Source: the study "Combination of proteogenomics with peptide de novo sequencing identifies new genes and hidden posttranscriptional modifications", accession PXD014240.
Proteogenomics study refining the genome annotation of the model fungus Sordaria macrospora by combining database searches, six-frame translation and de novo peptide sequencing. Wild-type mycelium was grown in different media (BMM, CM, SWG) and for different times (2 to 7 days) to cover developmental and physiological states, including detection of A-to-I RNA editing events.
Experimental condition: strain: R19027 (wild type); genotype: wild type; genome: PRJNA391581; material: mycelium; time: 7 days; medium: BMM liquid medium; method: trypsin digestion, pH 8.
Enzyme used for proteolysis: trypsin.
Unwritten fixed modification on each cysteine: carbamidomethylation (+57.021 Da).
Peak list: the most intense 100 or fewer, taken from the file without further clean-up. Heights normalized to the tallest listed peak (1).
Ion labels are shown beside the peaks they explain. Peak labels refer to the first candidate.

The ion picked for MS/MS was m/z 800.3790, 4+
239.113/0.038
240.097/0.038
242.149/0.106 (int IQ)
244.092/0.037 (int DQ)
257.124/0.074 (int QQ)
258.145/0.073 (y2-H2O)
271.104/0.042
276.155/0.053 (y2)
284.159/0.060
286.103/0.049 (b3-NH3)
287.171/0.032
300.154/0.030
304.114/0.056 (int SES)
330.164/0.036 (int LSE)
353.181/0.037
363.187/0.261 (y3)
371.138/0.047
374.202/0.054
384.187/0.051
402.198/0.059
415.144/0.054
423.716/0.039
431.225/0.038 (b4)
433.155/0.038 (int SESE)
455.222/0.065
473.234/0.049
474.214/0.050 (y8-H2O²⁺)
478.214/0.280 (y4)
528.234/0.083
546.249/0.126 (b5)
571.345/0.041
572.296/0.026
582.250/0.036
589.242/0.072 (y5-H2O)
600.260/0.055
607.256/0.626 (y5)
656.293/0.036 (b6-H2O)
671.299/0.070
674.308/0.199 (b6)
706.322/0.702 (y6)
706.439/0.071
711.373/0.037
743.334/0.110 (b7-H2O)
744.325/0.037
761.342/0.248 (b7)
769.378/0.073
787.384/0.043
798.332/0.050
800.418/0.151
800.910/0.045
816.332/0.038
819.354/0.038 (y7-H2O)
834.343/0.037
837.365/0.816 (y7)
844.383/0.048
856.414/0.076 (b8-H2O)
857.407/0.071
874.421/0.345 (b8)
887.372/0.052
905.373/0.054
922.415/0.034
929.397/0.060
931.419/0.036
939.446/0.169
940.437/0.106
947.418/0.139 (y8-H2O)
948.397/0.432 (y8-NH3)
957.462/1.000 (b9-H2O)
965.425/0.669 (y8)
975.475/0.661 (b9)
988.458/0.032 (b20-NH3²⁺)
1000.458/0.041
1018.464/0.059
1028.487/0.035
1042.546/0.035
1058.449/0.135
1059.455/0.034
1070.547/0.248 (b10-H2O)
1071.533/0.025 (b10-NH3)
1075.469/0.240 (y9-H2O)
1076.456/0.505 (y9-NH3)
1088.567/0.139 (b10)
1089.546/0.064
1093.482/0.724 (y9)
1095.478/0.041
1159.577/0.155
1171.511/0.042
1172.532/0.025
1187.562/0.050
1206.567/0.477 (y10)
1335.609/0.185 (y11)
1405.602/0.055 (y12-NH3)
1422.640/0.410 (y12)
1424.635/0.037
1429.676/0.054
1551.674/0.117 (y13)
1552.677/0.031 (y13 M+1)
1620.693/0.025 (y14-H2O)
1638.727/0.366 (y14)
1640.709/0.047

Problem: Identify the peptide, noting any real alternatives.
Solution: STNKDQSITIASGSGLSESEIQQMVEDSEK
Probability correct: 99%
Alternatives: none in contention

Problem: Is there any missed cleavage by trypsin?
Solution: 1, after K4.

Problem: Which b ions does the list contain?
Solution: b4, b5, b6, b7, b8, b9 and b10.

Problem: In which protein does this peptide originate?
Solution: Iron-sulfur cluster biogenesis chaperone, mitochondrial (SMACR_03781, A0A8S8ZHR6), residues 530 to 559.